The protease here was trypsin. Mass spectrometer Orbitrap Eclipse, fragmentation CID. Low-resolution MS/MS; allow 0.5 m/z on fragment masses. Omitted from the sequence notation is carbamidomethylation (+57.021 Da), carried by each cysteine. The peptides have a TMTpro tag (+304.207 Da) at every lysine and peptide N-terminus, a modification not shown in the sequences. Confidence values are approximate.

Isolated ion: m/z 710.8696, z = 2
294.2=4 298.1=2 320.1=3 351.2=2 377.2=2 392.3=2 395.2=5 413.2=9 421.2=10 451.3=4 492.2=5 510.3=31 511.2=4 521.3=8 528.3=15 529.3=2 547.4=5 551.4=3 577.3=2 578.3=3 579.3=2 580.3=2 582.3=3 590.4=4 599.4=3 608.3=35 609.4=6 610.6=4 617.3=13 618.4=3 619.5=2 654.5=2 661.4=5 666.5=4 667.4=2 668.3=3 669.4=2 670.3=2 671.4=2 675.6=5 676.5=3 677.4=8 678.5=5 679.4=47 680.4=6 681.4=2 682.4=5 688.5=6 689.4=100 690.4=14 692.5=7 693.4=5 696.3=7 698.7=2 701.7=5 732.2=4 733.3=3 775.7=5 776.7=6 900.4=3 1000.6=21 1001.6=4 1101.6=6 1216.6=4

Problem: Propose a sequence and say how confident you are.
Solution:
* SESVPPVTDW (confidence 0.99)

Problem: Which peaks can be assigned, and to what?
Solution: 320.1 [y2], 392.3 [b1], 421.2 [y3], 521.3 [b2], 590.4 [b3-H2O], 599.4 [y5-H2O], 608.3 [b3], 609.4 [b3 M+1], 617.3 [y5], 618.4 [y5 M+1], 679.4 [a4], 689.4 [b4-H2O], 690.4 [b4-H2O M+1], 696.3 [y6-H2O], 900.4 [y8], 1000.6 [b7], 1001.6 [b7 M+1], 1101.6 [b8], 1216.6 [b9]

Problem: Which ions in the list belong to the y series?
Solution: y2, y3, y5 and y8.

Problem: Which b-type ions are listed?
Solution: b1, b2, b3, b7, b8 and b9.

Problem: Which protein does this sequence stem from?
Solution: Basigin (BSG, P35613), residues 244 to 253.

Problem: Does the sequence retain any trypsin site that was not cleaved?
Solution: Count: 0.